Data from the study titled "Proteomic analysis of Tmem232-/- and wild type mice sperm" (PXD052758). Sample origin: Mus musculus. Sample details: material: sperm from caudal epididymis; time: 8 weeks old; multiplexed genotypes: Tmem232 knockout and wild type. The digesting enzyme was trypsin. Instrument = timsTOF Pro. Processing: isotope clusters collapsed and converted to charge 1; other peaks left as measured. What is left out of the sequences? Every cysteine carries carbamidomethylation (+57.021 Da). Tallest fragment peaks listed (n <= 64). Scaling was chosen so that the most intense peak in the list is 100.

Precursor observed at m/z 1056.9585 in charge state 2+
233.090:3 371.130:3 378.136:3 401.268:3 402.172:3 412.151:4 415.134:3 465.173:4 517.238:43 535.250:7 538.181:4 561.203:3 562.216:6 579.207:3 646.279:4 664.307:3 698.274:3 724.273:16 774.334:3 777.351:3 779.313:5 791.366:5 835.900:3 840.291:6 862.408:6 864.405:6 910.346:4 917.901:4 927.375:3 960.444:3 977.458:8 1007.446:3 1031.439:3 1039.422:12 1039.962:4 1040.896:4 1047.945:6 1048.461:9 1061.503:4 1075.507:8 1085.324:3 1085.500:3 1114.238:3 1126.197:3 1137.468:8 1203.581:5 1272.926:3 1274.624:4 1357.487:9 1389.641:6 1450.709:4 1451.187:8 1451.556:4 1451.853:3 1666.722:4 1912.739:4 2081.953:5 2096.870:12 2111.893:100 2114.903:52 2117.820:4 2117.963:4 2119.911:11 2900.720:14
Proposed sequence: MEWNYDAQVNAQQW(ox)ADK (prob. 60%); alternatively other (prob. 40%)
Measured neutral mass: 2111.902 Da
Peak labels:
y4 535.250
y6 791.366
y7 862.408
y9 1075.507
y10 1203.581
y11 1274.624
y12 1389.641
y14 1666.722
b4 561.203
b5 724.273
b7 910.346
b9 1137.468
y4-H2O 517.238
y5-NH3 646.279
y6-NH3 774.334
y15-H2O++ 917.901
p-H2O++ 1047.945
p-NH3++ 1048.461